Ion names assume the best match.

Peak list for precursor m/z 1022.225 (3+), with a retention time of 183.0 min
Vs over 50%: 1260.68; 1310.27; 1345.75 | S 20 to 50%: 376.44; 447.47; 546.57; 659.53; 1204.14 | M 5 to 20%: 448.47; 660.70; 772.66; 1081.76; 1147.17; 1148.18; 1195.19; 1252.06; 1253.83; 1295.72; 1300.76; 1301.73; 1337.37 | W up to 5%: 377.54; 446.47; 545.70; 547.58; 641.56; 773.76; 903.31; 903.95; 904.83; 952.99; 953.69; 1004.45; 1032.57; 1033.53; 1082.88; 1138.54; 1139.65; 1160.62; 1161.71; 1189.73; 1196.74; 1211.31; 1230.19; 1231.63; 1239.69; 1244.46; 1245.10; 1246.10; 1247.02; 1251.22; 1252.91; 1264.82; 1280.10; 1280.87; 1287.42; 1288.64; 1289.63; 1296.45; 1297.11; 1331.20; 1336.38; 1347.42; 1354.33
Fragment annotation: y1 at 376.44 | y2 at 447.47 | y3 at 546.57 | y4 at 659.53 | y5 at 772.66 | b20^2+ at 1147.17 | b22-H2O^2+ at 1251.22 | b23-H2O^2+ at 1300.76 | b24-H2O^2+ at 1336.38 | y1 iso1 at 377.54 | y2 iso1 at 448.47 | y3 iso1 at 547.58 | y4 iso1 at 660.70 | y5 iso1 at 773.76
Proposed sequence: LQVEHPVTEC[+57.0215]ITGLDLVQEMILVAK[+229.1629]
Confidence: 90%
Modified residues: carbamidomethylation on C10 and a TMT 6/10/11-plex tag on K25
Formula: C133[13C]4H231N32[15N]O41S2
Calculated mass: 3063.6551 Da
Share of listed intensity explained: 27%
Cleavages seen: 5 of 24
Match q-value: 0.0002
Protein: Propionyl-CoA carboxylase alpha chain, mitochondrial (Pcca, Q91ZA3)
Location: 350-374
Species: Mus musculus
Precursor neutral mass: 3063.653 Da
Residues the ladder does not order: L1-M20

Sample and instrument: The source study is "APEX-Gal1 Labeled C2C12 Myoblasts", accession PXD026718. Species: Mus musculus. Lysate methanol-precipitated, dissolved in urea, reduced with TCEP, alkylated with iodoacetamide, biotinylated proteins enriched on streptavidin beads, trypsin digested, TMT labeled and pooled; EASY PepMap RSLC C18 nanoLC on Orbitrap Fusion Tribrid. Sample conditions: strain: C2C12; material: myoblast cells; treatment: APEX-galectin-1 proximity labeling; extract: streptavidin enrichment of biotinylated proteins. The digestion used trypsin. Spectra were recorded on Orbitrap Fusion using CID fragmentation. MS2 resolution: low (0.5 m/z tolerance).